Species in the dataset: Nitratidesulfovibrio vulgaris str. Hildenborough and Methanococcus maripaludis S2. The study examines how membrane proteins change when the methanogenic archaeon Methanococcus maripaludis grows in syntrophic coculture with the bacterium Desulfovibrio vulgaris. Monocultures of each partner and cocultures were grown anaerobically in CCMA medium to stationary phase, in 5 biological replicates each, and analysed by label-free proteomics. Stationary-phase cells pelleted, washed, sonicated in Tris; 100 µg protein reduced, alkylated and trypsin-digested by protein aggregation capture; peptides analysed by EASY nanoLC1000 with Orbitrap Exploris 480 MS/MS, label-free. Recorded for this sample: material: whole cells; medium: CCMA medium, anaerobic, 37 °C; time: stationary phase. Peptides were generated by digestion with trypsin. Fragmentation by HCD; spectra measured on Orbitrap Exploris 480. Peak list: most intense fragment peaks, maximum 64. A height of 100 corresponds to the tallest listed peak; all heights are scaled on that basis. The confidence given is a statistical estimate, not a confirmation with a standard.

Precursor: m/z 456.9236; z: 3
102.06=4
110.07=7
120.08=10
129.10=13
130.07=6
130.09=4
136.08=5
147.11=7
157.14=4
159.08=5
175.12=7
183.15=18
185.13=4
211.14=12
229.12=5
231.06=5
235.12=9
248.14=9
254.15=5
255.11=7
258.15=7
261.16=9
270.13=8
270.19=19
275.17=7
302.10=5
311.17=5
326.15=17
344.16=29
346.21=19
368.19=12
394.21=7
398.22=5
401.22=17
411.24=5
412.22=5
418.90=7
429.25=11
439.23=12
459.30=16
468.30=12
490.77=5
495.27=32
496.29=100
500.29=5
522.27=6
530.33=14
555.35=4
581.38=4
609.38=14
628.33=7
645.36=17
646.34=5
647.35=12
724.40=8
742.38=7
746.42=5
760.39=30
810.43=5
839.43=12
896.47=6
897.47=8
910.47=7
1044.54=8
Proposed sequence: RLPEIDDALAQK - confident
Molecular formula: C59H101N17O20 | Intensity explained: 56% | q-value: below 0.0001 | Source protein: Trigger factor (tig, Q72CE9) | Species: Nitratidesulfovibrio vulgaris | Order not fixed by the main ion series: R1-L2, P3-E4
Interpreted peaks:
- 102.06: Imm-E
- 129.10: y1-H2O
- 130.09: y1-NH3
- 147.11: y1
- 157.14: internal-AL-CO
- 175.12: b3-H2O²⁺
- 183.15: internal-LP-CO
- 185.13: internal-AL
- 211.14: internal-LP
- 229.12: internal-ID
- 231.06: internal-DD
- 258.15: y2-NH3
- 270.19: b2
- 275.17: y2
- 302.10: internal-DDA
- 346.21: y3
- 459.30: y4
- 468.30: a4
- 496.29: b4
- 530.33: y5
- 581.38: a5
- 609.38: b5
- 628.33: y6-NH3
- 645.36: y6
- 724.40: b6
- 742.38: y7-H2O
- 760.39: y7
- 839.43: b7
- 910.47: b8